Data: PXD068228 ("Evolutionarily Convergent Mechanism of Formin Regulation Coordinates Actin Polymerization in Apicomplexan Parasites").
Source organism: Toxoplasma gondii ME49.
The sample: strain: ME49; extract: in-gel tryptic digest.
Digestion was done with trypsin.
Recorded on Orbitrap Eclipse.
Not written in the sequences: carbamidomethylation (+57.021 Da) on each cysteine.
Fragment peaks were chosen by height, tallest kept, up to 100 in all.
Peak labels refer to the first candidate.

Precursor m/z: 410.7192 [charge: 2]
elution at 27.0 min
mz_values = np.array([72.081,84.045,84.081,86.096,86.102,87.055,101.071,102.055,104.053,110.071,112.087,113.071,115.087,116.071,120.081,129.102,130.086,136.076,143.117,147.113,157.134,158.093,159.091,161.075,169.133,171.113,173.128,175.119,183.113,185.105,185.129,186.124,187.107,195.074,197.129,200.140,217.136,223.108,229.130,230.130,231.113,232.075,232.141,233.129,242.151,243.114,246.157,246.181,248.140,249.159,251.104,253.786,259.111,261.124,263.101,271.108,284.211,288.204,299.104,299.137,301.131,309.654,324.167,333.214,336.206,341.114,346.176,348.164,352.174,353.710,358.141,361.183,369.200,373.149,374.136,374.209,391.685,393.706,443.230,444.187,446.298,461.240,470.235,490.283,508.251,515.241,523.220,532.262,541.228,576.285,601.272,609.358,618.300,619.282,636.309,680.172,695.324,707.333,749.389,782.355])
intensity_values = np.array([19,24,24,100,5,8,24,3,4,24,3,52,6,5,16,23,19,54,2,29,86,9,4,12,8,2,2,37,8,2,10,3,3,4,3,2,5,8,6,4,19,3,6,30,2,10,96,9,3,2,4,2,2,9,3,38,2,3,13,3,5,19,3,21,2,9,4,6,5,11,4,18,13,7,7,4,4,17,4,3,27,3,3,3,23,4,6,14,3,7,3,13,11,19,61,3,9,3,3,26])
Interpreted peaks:
y1 +R 175.119
y2 +A 246.157
y3 +D 361.183
y4 +F 508.251
y5 +Q 636.309
y6 +I 749.389
b2 +AI 185.129
y1-NH3 158.093
y2-NH3 229.130
y5-H2O 618.300
y5-NH3 619.282
y5-H2O(2+) 309.654
b4-NH3 443.230
a2 157.134
imm Q-NH3 84.045
imm L/I 86.096
imm Q 101.071
imm R-NH3 112.087
imm F 120.081
Likeliest peptide: AIQFDAR
How sure: 99%
Calculated mass: 819.4239 Da
Precursor mass error: -0.1 ppm
Intensity explained: 43%
Bonds covered: 6 of 6
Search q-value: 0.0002
Species: Toxoplasma gondii
Observed mass: 819.424 Da
Order taken from the database: none
Probably mixed in: GMPYSYYHGR/3 at m/z 410.85, with y2 232.141, y3 369.200, y4 532.262, y5 695.324, y6 782.355